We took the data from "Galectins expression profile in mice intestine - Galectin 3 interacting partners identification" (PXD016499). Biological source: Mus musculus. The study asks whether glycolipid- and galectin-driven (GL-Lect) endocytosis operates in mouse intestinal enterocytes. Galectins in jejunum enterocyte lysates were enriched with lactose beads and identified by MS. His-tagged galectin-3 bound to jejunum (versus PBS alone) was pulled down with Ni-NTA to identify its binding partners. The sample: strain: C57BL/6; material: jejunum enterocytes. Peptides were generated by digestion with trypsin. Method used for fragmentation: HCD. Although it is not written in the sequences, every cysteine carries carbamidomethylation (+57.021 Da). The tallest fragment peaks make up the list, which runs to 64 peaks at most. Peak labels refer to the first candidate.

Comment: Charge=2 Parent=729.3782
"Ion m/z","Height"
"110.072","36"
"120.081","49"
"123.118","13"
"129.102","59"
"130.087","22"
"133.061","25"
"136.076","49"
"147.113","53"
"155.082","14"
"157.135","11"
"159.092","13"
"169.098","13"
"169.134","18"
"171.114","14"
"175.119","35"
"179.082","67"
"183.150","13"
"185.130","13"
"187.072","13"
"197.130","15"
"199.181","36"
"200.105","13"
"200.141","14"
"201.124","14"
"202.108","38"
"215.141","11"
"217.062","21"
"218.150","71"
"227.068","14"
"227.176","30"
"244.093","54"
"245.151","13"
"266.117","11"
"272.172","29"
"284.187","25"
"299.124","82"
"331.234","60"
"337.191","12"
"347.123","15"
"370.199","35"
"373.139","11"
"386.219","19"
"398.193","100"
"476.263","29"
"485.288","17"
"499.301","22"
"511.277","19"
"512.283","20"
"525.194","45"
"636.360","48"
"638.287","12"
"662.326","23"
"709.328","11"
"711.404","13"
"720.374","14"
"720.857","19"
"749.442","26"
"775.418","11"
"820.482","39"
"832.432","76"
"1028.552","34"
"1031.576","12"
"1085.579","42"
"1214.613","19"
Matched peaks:
  175.119 y1
  272.172 y2
  386.219 y3
  499.301 y4
  636.360 y5
  749.442 y6
  820.482 y7
  525.194 b6
  129.102 a2
  720.374 prec-H2O++
  110.072 Imm-H
Sequence: VGSSGDIALHLNPR + a sodium ion in place of a proton (+21.982 Da) (site open)
P(correct): 90%
Next best: n/a
Source protein: Galectin-4 (Lgals4, Q8K419); Location: 231-244; Protein's organism: Mus musculus; Neutral mass: 1456.742 Da